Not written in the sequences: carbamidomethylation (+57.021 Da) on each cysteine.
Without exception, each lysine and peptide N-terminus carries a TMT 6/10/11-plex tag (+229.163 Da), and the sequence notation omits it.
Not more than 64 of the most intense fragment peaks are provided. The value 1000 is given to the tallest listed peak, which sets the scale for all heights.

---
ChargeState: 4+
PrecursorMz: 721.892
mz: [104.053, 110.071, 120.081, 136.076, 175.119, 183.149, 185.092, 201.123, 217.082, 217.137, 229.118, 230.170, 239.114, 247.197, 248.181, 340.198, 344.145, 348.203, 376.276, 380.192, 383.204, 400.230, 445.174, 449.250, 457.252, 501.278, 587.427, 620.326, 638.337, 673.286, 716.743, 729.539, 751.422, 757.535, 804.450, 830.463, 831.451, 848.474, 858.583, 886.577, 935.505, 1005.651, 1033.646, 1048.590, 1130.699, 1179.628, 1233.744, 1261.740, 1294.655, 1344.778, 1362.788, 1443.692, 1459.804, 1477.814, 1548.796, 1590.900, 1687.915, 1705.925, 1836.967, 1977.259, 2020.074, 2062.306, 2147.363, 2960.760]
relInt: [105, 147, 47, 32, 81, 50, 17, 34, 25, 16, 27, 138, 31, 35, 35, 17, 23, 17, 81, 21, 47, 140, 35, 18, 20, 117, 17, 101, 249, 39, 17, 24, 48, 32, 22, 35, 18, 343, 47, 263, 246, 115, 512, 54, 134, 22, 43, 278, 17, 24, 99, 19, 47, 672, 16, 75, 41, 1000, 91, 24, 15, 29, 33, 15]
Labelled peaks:
104.053  immonium M
110.071  immonium H
120.081  immonium F
175.119  y1
185.092  SP internal
201.123  LS internal
217.082  TD internal
229.118  DL internal
230.170  cleaved tag
239.114  HT internal
344.145  DLD internal
348.203  PIH internal
383.204  y3-NH3
400.230  y3
445.174  PMTD internal
449.250  PIHT internal
501.278  y4
587.427  b1
620.326  y5-H2O
638.337  y5
673.286  PMTDLD internal
729.539  a3
751.422  y6
757.535  b3
830.463  y7-H2O
831.451  y7-NH3
848.474  y7
858.583  a4
886.577  b4
935.505  y8
1005.651  a5
1033.646  b5
1048.590  y9
1130.699  b6
1179.628  y10
1233.744  a7
1261.740  b7
1294.655  y11
1344.778  b8-H2O
1362.788  b8
1459.804  b9-H2O
1477.814  b9
1590.900  b10
1687.915  b11-H2O
1705.925  b11
1836.967  b12
Candidates, best first:
* KGLEFPMTDLDMLSPIHTPQR (99%)
PTMs: only the fixed ones
Theoretical neutral mass: 2883.5393 Da
Matched intensity: 92%
Bonds covered: 18 of 20
From protein: Target of Myb1 membrane trafficking protein (TOM1, O60784)
Species: Homo sapiens
Neutral mass: 2883.539 Da
Order taken from the database: G2-L3, P19-Q20

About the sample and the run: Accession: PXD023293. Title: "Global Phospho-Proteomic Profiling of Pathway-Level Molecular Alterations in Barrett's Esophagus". The sample derives from Homo sapiens. Proteins were proteolysed with trypsin. Source instrument: Q Exactive HF-X. Fragment peaks have been charge-reduced to 1+ wherever their charge could be determined.